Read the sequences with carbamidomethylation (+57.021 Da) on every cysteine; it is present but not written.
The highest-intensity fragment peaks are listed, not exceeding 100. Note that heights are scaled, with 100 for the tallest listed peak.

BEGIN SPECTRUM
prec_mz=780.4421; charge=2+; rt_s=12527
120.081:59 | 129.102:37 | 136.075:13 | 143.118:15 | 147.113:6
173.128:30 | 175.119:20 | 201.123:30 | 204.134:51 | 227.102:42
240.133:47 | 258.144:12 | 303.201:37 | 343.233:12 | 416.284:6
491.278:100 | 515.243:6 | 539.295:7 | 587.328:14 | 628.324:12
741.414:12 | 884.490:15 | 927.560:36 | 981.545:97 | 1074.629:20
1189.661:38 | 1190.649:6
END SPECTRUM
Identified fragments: 147.11 (y1 +K); 204.13 (y2 +G); 303.20 (y3 +V); 416.28 (y4 +I); 927.56 (y9); 1074.63 (y10 +F); 1189.66 (y11 +D); 201.12 (b2 +VT); 258.14 (b3 +G); 129.10 (y1-H2O); 240.13 (b3-H2O); 173.13 (a2); 120.08 (imm F)
Candidate: VTGLDFGNINLIVGK
Estimated confidence: very high, 99%
PTMs: none; Monoisotopic mass: 1558.8719 Da; Precursor error: -1.4 ppm; Bonds covered: 9 of 14; Protein's organism: Pseudomonas putida; Residues the ladder does not order: V1-T2, G7-L11

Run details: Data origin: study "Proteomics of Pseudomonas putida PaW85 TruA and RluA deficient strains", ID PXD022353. Derived from Pseudomonas putida KT2440. Sample conditions: strain: PaW85 (KT2440 isogenic); material: whole cells; genotype: wild type; medium: M9 glucose + casamino acids; time: mid-log phase. The protease used was trypsin. Acquisition was done on LTQ Orbitrap XL.